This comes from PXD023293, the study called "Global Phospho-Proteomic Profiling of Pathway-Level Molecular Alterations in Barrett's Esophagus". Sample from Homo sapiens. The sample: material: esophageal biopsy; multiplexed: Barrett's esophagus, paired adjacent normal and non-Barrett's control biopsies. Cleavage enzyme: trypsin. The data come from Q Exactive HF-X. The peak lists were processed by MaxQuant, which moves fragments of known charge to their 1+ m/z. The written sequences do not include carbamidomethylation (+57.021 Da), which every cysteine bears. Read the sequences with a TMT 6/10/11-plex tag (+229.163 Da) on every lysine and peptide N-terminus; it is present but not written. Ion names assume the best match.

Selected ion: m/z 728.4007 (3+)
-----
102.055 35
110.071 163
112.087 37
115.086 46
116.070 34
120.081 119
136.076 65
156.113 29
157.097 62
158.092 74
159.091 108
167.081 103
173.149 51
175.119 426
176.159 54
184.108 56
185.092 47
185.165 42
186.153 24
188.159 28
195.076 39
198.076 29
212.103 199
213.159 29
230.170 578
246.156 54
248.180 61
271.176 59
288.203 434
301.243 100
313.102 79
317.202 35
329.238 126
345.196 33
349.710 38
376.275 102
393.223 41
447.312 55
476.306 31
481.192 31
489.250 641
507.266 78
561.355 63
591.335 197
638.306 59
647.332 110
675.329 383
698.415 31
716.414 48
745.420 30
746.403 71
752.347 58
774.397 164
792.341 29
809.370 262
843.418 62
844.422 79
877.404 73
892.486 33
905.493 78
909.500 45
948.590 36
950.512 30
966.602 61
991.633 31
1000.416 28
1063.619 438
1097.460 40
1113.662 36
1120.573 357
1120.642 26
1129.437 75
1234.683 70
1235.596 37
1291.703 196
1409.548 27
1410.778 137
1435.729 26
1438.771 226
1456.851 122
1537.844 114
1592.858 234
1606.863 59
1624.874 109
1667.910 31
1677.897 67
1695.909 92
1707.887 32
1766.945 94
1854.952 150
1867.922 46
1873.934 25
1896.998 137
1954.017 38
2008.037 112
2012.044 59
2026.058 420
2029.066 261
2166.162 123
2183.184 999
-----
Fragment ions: 2183.18: parent | 230.17: cleaved tag | 1063.62: b5 | 288.20: y2 | 175.12: y1 | 1120.57: y11 | 1592.86: y13 | 1438.77: b9 | 591.34: b3 | 1291.70: b8 | 1854.95: y15 | 1410.78: a9 | 329.24: b1 | 120.08: Imm-F | 1537.84: b10 | 1624.87: b11 | 301.24: a1 | 1766.95: b13 | 1695.91: b12 | 158.09: y1-17 | 1234.68: b7 | 1677.90: b12-18 | 1606.86: b11-18 | 271.18: y2-17 | 112.09: Imm-R-17 | 1235.60: y12 | 948.59: b4 | 102.06: Imm-E | 892.49: y8 | 1707.89: y14 | 1667.91: a12 | 476.31: b2 | 745.42: y7 | 1120.64: b6
Assignment: VFDKDGNGFVSAAELR - 99%
Modified residues: only the fixed ones; Formula: C92[13C]8H157N23[15N]2O29; Theoretical neutral mass: 2182.1788 Da; Share of listed intensity explained: 50%; Bond coverage: 15 of 15; Taxon: Homo sapiens; Residues whose order the peaks leave open: none